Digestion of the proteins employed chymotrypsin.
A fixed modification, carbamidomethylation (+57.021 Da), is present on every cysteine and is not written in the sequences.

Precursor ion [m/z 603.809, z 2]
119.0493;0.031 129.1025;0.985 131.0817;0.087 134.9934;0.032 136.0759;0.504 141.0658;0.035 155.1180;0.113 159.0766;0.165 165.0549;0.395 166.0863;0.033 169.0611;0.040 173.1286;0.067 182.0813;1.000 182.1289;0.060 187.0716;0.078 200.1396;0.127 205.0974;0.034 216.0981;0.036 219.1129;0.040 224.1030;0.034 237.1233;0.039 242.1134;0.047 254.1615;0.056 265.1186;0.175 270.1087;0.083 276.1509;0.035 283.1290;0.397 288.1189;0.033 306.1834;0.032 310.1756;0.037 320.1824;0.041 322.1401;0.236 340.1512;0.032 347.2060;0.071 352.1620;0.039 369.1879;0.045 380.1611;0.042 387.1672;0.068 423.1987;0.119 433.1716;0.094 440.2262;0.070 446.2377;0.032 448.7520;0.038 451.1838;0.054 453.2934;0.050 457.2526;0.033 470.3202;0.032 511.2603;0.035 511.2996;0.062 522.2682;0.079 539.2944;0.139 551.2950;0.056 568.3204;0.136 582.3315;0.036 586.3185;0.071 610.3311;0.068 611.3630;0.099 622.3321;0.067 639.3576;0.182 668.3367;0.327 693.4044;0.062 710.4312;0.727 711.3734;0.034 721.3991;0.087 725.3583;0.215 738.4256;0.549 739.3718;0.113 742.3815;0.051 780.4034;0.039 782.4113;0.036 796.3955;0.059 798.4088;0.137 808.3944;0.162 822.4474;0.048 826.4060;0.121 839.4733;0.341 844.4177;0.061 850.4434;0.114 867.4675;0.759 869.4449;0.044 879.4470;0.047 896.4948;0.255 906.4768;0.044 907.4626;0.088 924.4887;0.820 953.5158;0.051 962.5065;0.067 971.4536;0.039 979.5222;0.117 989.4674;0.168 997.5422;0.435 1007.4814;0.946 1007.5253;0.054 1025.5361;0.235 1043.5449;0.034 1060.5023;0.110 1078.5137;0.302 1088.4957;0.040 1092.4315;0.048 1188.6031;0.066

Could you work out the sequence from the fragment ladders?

Precursor: m/z 603.809; charge: 2+; neutral mass: 1205.603 Da.

In the y series, reading runs from the C-terminus and begins at water plus a proton (19.018):
y1 182.0813: +163.0635 = Y
y2 283.1290: +101.0477 = T
y3 340.1512: +57.0222 = G
y 1007.4814: +667.3302 = a stretch that the mass alone does not identify
y 1078.5137: +71.0323 = A
Beyond the last y ion, up to the whole peptide (MH+): 128.10 = K

b ladder from the N-terminus, baseline proton = 1.007:
b2 200.1396: +199.1323 = tentatively A + K, order unknown
b4 453.2934: +253.1538 = tentatively P + R, order unknown
b5 568.3204: +115.0270 = D
b6 639.3576: +71.0372 = A
b7 738.4256: +99.0680 = V
b8 867.4675: +129.0419 = E
b9 924.4887: +57.0212 = G
b10 1025.5361: +101.0474 = T
End of the b ladder to MH+ - H2O: 163.06 = Y

What the steps support is KA(253.1538 Da)DAVEGTY; they leave the rest open.

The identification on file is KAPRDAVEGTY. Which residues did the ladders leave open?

PR accounts for the 253.1538 gap (calc. 253.154).
Calculated mass 1205.604 Da; observed 1205.603 Da.

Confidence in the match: confident, 99%
Labelled peaks:
182.0813	y1 +Y
283.1290	y2 +T
340.1512	y3 +G
1007.4814	y9
1078.5137	y10 +A
200.1396	b2 +KA
453.2934	b4 +PR
568.3204	b5 +D
639.3576	b6 +A
320.1824	b6^2
738.4256	b7 +V
867.4675	b8 +E
924.4887	b9 +G
1025.5361	b10 +T
265.1186	y2-H2O
322.1401	y3-H2O
451.1838	y4-H2O
989.4674	y9-H2O
1060.5023	y10-H2O
182.1289	b2-H2O
551.2950	b5-NH3
276.1509	b5-NH3^2
622.3321	b6-NH3
721.3991	b7-NH3
850.4434	b8-NH3
906.4768	b9-H2O
907.4626	b9-NH3
1007.5253	b10-H2O
611.3630	a6
710.4312	a7
839.4733	a8
896.4948	a9
997.5422	a10
131.0817	internal GT-CO
141.0658	internal GT-H2O
159.0766	internal GT
187.0716	internal DA
254.1615	internal PR
270.1087	internal EGT-H2O
288.1189	internal EGT
369.1879	internal PRD
440.2262	internal APRD
539.2944	internal PRDAV
668.3367	internal PRDAVE
136.0759	imm Y